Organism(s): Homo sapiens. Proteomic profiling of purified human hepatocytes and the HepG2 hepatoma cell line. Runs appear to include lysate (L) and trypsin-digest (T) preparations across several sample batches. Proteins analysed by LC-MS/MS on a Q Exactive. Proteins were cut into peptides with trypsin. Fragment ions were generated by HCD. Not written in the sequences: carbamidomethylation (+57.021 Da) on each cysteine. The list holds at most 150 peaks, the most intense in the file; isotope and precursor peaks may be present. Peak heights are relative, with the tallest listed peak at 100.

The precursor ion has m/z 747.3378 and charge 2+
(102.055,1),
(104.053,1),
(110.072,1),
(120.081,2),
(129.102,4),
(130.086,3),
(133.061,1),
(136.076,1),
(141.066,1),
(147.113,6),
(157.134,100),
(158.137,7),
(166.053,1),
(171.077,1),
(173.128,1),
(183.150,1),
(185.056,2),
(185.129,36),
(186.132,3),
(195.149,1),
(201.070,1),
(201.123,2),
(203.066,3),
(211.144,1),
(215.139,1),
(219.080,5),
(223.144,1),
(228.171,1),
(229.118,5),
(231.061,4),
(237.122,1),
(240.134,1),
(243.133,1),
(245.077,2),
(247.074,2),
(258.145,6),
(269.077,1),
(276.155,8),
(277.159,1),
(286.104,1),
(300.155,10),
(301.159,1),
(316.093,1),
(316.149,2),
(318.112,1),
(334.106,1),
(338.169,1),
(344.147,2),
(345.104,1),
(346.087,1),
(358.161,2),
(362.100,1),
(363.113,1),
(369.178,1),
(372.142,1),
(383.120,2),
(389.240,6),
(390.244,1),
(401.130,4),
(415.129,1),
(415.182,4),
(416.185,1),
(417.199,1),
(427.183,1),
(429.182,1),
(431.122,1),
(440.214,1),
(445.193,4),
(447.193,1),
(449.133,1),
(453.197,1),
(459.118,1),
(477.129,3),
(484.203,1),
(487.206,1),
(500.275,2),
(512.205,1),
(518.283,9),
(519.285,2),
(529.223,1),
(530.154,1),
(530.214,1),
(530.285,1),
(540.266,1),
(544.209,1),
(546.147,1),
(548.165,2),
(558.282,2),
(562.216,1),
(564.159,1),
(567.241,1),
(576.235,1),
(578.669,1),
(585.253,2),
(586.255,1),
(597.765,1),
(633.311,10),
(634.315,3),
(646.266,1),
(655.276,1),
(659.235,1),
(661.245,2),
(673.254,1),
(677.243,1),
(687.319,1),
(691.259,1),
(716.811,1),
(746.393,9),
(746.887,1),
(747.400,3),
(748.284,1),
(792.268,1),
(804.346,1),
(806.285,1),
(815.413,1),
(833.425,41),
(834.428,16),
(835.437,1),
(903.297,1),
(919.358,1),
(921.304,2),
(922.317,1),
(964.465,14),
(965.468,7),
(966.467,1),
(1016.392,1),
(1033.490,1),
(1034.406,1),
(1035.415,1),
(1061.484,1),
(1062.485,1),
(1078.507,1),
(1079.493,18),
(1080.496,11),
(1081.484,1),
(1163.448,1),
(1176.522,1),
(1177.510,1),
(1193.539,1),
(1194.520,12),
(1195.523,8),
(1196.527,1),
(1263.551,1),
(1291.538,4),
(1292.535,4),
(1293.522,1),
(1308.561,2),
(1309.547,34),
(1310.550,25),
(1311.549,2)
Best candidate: AIDDN(+0.98)MSLDEIEK
How sure: 99%
Monoisotopic mass: 1492.6603 Da | Bond coverage: 10 of 12 | Organism: Homo sapiens | Neutral mass: 1492.661 Da | Order not fixed by the main ion series: A1-I2, S7-L8
Peak labels: {"102.055": "imm. E", "104.053": "imm. M", "129.102": "y(1)-H2O", "130.086": "y(1)-NH3", "147.113": "y(1)", "157.134": "a(2)", "158.137": "a(2) isotope", "173.128": "int SL-CO", "185.129": "b(2)", "186.132": "b(2) isotope", "201.070": "int MS-H2O", "201.123": "int SL", "203.066": "int DD-CO", "215.139": "int EI-CO", "219.080": "int MS", "229.118": "int ID", "231.061": "int DD", "243.133": "int EI", "245.077": "int DE", "247.074": "int N(+0.98)M", "258.145": "y(2)-H2O", "276.155": "y(2)", "277.159": "y(2) isotope", "300.155": "b(3)", "301.159": "b(3) isotope", "316.149": "int SLD", "334.106": "int N(+0.98)MS", "344.147": "int IDD", "346.087": "int DDN(+0.98)", "358.161": "int LDE", "362.100": "int DN(+0.98)M", "389.240": "y(3)", "390.244": "y(3) isotope", "415.182": "b(4)", "416.185": "b(4) isotope", "445.193": "int SLDE", "447.193": "int N(+0.98)MSL", "449.133": "int DN(+0.98)MS", "477.129": "int DDN(+0.98)M", "487.206": "int DEIE", "500.275": "y(4)-H2O", "518.283": "y(4)", "519.285": "y(4) isotope", "530.214": "b(5)", "597.765": "y(10)(2+)", "633.311": "y(5)", "634.315": "y(5) isotope", "646.266": "y(11)-H2O(2+)", "655.276": "y(11)(2+)", "661.245": "b(6)", "815.413": "y(7)-H2O", "833.425": "y(7)", "834.428": "y(7) isotope", "835.437": "y(7) 2nd isotope", "964.465": "y(8)", "965.468": "y(8) isotope", "966.467": "y(8) 2nd isotope", "1061.484": "y(9)-H2O", "1062.485": "y(9)-H2O isotope", "1079.493": "y(9)", "1080.496": "y(9) isotope", "1194.520": "y(10)", "1195.523": "y(10) isotope", "1196.527": "y(10) 2nd isotope", "1291.538": "y(11)-H2O", "1292.535": "y(11)-H2O isotope", "1309.547": "y(11)", "1310.550": "y(11) isotope", "1311.549": "y(11) 2nd isotope"}